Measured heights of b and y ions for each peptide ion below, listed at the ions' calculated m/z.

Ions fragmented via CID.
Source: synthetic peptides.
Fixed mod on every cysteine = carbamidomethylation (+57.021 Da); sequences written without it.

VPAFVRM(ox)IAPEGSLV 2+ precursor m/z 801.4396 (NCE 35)
pic 231.170 / 1 = y2
pic 268.166 / 1 = b3
pic 318.202 / 1 = y3
pic 375.224 / 1 = y4
pic 409.223 / 1 = b7 2+
pic 415.234 / 2 = b4
pic 465.765 / 1 = b8 2+
pic 501.284 / 1 = b9 2+
pic 504.266 / 1 = y5
pic 514.302 / 2 = b5
pic 544.792 / 1 = y10 2+
pic 549.810 / 1 = b10 2+
pic 601.319 / 66 = y6
pic 614.331 / 5 = b11 2+
pic 642.842 / 4 = b12 2+
pic 667.860 / 1 = y12 2+
pic 670.404 / 4 = b6
pic 672.356 / 18 = y7
pic 686.358 / 18 = b13 2+
pic 703.379 / 1 = y13 2+
pic 742.900 / 29 = b14 2+
pic 751.905 / 5 = y14 2+
pic 785.440 / 1 = y8
pic 817.439 / 1 = b7
pic 930.523 / 22 = b8
pic 932.476 / 1 = y9
pic 1001.560 / 100 = b9
pic 1088.577 / 5 = y10
pic 1098.613 / 1 = b10
pic 1187.645 / 3 = y11
pic 1227.655 / 5 = b11
pic 1284.677 / 2 = b12
pic 1334.714 / 2 = y12
pic 1371.709 / 3 = b13
pic 1405.751 / 1 = y13
pic 1484.793 / 1 = b14
pic 1502.804 / 1 = y14

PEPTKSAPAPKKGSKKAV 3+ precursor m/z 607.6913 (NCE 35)
pic 227.103 / 7 = b2
pic 317.218 / 1 = y3
pic 324.155 / 1 = b3
pic 356.187 / 1 = b7 2+
pic 359.235 / 1 = y7 2+
pic 423.282 / 1 = y8 2+
pic 425.203 / 1 = b4
pic 440.232 / 1 = b9 2+
pic 445.313 / 1 = y4
pic 471.808 / 4 = y9 2+
pic 488.759 / 1 = b10 2+
pic 532.345 / 80 = y5
pic 553.298 / 3 = b5
pic 555.853 / 2 = y11 2+
pic 589.367 / 5 = y6
pic 591.372 / 2 = y12 2+
pic 616.854 / 1 = b12 2+
pic 634.888 / 10 = y13 2+
pic 640.330 / 3 = b6
pic 645.364 / 1 = b13 2+
pic 698.935 / 4 = y14 2+
pic 711.367 / 1 = b7
pic 717.462 / 3 = y7
pic 752.928 / 6 = b15 2+
pic 797.986 / 100 = y16 2+
pic 808.420 / 1 = b8
pic 816.975 / 4 = b16 2+
pic 845.557 / 1 = y8
pic 862.507 / 2 = y17 2+
pic 879.457 / 2 = b9
pic 942.609 / 2 = y9
pic 1104.605 / 1 = b11
pic 1110.699 / 1 = y11
pic 1181.736 / 1 = y12
pic 1268.769 / 1 = y13

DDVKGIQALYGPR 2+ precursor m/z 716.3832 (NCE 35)
pic 231.061 / 1 = b2
pic 272.172 / 2 = y2
pic 329.193 / 8 = y3
pic 330.130 / 3 = b3
pic 402.722 / 1 = y7 2+
pic 414.217 / 1 = b8 2+
pic 458.225 / 2 = b4
pic 459.264 / 1 = y8 2+
pic 492.257 / 12 = y4
pic 515.246 / 4 = b5
pic 551.822 / 46 = y10 2+
pic 552.290 / 46 = b10 2+
pic 580.801 / 1 = b11 2+
pic 601.356 / 100 = y11 2+
pic 605.341 / 9 = y5
pic 628.330 / 9 = b6
pic 629.327 / 3 = b12 2+
pic 658.870 / 17 = y12 2+
pic 676.378 / 18 = y6
pic 756.389 / 2 = b7
pic 804.436 / 39 = y7
pic 827.426 / 2 = b8
pic 917.520 / 13 = y8
pic 940.510 / 3 = b9
pic 974.542 / 99 = y9
pic 1102.637 / 7 = y10
pic 1103.573 / 8 = b10
pic 1160.595 / 1 = b11
pic 1201.705 / 1 = y11
pic 1257.647 / 1 = b12

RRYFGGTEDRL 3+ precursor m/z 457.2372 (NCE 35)
pic 132.102 / 1 = y1
pic 157.108 / 1 = b2 2+
pic 238.640 / 2 = b3 2+
pic 288.203 / 8 = y2
pic 312.174 / 1 = b4 2+
pic 313.210 / 1 = b2
pic 317.164 / 1 = y5 2+
pic 340.685 / 1 = b5 2+
pic 345.674 / 1 = y6 2+
pic 369.196 / 1 = b6 2+
pic 403.230 / 7 = y3
pic 419.720 / 100 = b7 2+
pic 447.719 / 9 = y8 2+
pic 476.273 / 1 = b3
pic 484.241 / 14 = b8 2+
pic 529.251 / 1 = y9 2+
pic 532.273 / 2 = y4
pic 541.754 / 22 = b9 2+
pic 607.302 / 1 = y10 2+
pic 623.341 / 1 = b4
pic 633.320 / 1 = y5
pic 680.363 / 1 = b5
pic 690.342 / 1 = y6
pic 737.384 / 1 = b6
pic 747.363 / 1 = y7
pic 838.432 / 1 = b7
pic 894.432 / 1 = y8
pic 1057.495 / 1 = y9
pic 1082.501 / 1 = b9

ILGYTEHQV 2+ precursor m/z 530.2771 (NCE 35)
pic 227.175 / 26 = b2
pic 246.145 / 1 = y2
pic 284.197 / 4 = b3
pic 307.151 / 1 = y5 2+
pic 383.204 / 4 = y3
pic 388.682 / 1 = y6 2+
pic 417.193 / 2 = y7 2+
pic 447.260 / 5 = b4
pic 471.738 / 7 = b8 2+
pic 473.735 / 9 = y8 2+
pic 512.246 / 13 = y4
pic 548.308 / 1 = b5
pic 613.294 / 20 = y5
pic 677.350 / 1 = b6
pic 776.357 / 5 = y6
pic 814.409 / 2 = b7
pic 833.379 / 100 = y7
pic 942.468 / 1 = b8
pic 946.463 / 6 = y8

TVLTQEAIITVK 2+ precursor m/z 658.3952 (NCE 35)
pic 201.123 / 13 = b2
pic 246.181 / 4 = y2
pic 314.207 / 13 = b3
pic 322.721 / 1 = y6 2+
pic 347.229 / 53 = y3
pic 387.242 / 1 = y7 2+
pic 415.255 / 12 = b4
pic 451.271 / 7 = y8 2+
pic 460.313 / 55 = y4
pic 501.795 / 3 = y9 2+
pic 543.314 / 10 = b5
pic 558.337 / 90 = y10 2+
pic 573.397 / 17 = y5
pic 607.871 / 1 = y11 2+
pic 644.434 / 23 = y6
pic 672.356 / 4 = b6
pic 743.393 / 6 = b7
pic 773.477 / 34 = y7
pic 856.477 / 23 = b8
pic 901.535 / 42 = y8
pic 969.562 / 31 = b9
pic 1002.583 / 71 = y9
pic 1070.609 / 7 = b10
pic 1115.667 / 100 = y10
pic 1169.678 / 4 = b11

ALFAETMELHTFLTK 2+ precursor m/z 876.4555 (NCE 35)
pic 248.160 / 3 = y2
pic 332.197 / 12 = b3
pic 361.245 / 12 = y3
pic 403.234 / 6 = b4
pic 430.255 / 1 = y7 2+
pic 508.313 / 21 = y4
pic 532.277 / 7 = b5
pic 560.297 / 2 = y9 2+
pic 572.279 / 2 = b10 2+
pic 609.361 / 44 = y5
pic 610.821 / 19 = y10 2+
pic 622.803 / 2 = b11 2+
pic 633.324 / 12 = b6
pic 675.342 / 13 = y11 2+
pic 696.337 / 2 = b12 2+
pic 710.861 / 42 = y12 2+
pic 746.420 / 83 = y6
pic 752.879 / 1 = b13 2+
pic 764.365 / 7 = b7
pic 784.395 / 100 = y13 2+
pic 803.403 / 4 = b14 2+
pic 859.504 / 66 = y7
pic 893.407 / 11 = b8
pic 988.546 / 63 = y8
pic 1006.491 / 14 = b9
pic 1119.587 / 55 = y9
pic 1143.550 / 30 = b10
pic 1220.634 / 74 = y10
pic 1244.598 / 21 = b11
pic 1349.677 / 32 = y11
pic 1391.666 / 11 = b12
pic 1420.714 / 17 = y12
pic 1504.750 / 24 = b13
pic 1567.782 / 5 = y13
pic 1605.798 / 6 = b14

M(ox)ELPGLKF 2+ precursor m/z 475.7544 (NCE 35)
pic 166.086 / 6 = y1
pic 277.085 / 27 = b2
pic 281.173 / 4 = y5 2+
pic 294.181 / 17 = y2
pic 337.715 / 1 = y6 2+
pic 390.169 / 66 = b3
pic 393.215 / 4 = b7 2+
pic 402.237 / 2 = y7 2+
pic 407.265 / 2 = y3
pic 464.287 / 4 = y4
pic 487.222 / 1 = b4
pic 544.244 / 2 = b5
pic 561.340 / 100 = y5
pic 657.328 / 29 = b6
pic 674.424 / 22 = y6
pic 785.423 / 8 = b7
pic 803.466 / 2 = y7

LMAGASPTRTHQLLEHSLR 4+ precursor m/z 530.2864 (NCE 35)
pic 171.436 / 1 = y4 3+
pic 175.119 / 1 = y1
pic 188.121 / 1 = y3 2+
pic 214.450 / 1 = y5 3+
pic 245.132 / 4 = b2
pic 252.145 / 1 = y6 3+
pic 256.651 / 1 = y4 2+
pic 288.203 / 1 = y2
pic 316.169 / 1 = b3
pic 321.172 / 1 = y5 2+
pic 373.190 / 1 = b4
pic 375.194 / 1 = b11 3+
pic 375.235 / 1 = y3
pic 378.212 / 1 = y9 3+
pic 411.895 / 1 = y10 3+
pic 417.880 / 1 = b12 3+
pic 434.256 / 1 = y7 2+
pic 443.234 / 1 = b9 2+
pic 444.228 / 1 = b5
pic 455.575 / 1 = b13 3+
pic 463.928 / 1 = y11 3+
pic 493.270 / 1 = b14 3+
pic 497.611 / 1 = y12 3+
pic 512.294 / 5 = y4
pic 529.962 / 1 = y13 3+
pic 531.260 / 1 = b6
pic 536.284 / 1 = b15 3+
pic 558.973 / 3 = y14 3+
pic 562.287 / 1 = b11 2+
pic 566.815 / 1 = y9 2+
pic 582.652 / 2 = y15 3+
pic 617.339 / 1 = y10 2+
pic 625.338 / 100 = y17 3+
pic 628.312 / 1 = b7
pic 641.337 / 1 = y5
pic 669.018 / 8 = y18 3+
pic 695.389 / 1 = y11 2+
pic 729.360 / 1 = b8
pic 739.401 / 1 = b14 2+
pic 745.913 / 1 = y12 2+
pic 754.421 / 1 = y6
pic 794.439 / 1 = y13 2+
pic 837.955 / 1 = y14 2+
pic 867.505 / 1 = y7
pic 872.452 / 1 = b16 2+
pic 873.474 / 1 = y15 2+
pic 885.461 / 1 = b9
pic 915.968 / 1 = b17 2+
pic 937.503 / 1 = y17 2+
pic 972.510 / 1 = b18 2+
pic 986.509 / 1 = b10
pic 995.563 / 1 = y8

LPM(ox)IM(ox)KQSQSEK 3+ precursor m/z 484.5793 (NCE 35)
pic 147.113 / 1 = y1
pic 211.144 / 3 = b2
pic 246.127 / 1 = y4 2+
pic 276.155 / 1 = y2
pic 289.643 / 1 = y5 2+
pic 353.672 / 3 = y6 2+
pic 358.180 / 2 = b3
pic 363.187 / 2 = y3
pic 373.701 / 1 = b6 2+
pic 417.719 / 5 = y7 2+
pic 437.730 / 2 = b7 2+
pic 471.264 / 1 = b4
pic 491.237 / 2 = y8 2+
pic 491.246 / 2 = y4
pic 545.275 / 1 = b9 2+
pic 547.779 / 9 = y9 2+
pic 578.278 / 9 = y5
pic 618.299 / 9 = b5
pic 621.297 / 36 = y10 2+
pic 653.312 / 5 = b11 2+
pic 669.823 / 100 = y11 2+
pic 706.337 / 3 = y6
pic 746.394 / 4 = b6
pic 834.432 / 1 = y7
pic 874.453 / 1 = b7
pic 961.485 / 1 = b8
pic 981.467 / 1 = y8
pic 1089.543 / 1 = b9
pic 1094.551 / 1 = y9